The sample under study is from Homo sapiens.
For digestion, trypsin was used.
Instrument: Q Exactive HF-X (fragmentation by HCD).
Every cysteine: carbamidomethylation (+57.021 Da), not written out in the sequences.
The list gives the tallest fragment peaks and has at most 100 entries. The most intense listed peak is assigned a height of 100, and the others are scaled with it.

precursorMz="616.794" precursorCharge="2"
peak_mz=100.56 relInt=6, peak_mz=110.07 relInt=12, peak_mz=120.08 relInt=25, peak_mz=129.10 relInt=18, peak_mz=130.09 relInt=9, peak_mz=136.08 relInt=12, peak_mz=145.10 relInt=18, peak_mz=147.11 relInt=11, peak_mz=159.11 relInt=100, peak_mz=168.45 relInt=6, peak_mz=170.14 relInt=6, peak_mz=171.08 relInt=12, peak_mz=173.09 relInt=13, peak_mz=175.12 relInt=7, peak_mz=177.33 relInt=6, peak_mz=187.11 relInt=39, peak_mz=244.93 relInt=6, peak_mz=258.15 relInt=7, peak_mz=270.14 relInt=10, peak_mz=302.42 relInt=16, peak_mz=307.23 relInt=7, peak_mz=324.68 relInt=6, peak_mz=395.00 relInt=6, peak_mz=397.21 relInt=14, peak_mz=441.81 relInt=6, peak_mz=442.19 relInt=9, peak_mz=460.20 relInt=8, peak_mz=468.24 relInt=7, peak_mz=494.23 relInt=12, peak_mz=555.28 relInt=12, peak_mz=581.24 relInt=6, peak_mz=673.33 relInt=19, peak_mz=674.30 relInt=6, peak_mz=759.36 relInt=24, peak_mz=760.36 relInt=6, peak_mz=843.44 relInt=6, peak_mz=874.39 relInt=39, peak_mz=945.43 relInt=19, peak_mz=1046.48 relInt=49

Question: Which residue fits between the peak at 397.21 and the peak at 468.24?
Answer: That is a gap of 71.03, so it matches alanine (A) (residue mass 71.04).

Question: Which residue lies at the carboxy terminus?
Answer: Lysine, K.

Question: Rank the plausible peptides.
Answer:
  SVTADGFSASYK	very strong

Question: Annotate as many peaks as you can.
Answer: [(120.08, "immonium F"), (129.10, "y1-H2O+"), (130.09, "y1-NH3+"), (136.08, "immonium Y"), (145.10, "internal-TA-CO"), (147.11, "y1+"), (159.11, "a2+"), (173.09, "internal-TA"), (187.11, "b2+"), (270.14, "b3-H2O+"), (397.21, "y3+"), (468.24, "y4+"), (555.28, "y5+"), (759.36, "y7+"), (874.39, "y8+"), (945.43, "y9+"), (1046.48, "y10+")]

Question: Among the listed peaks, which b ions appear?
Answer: b2.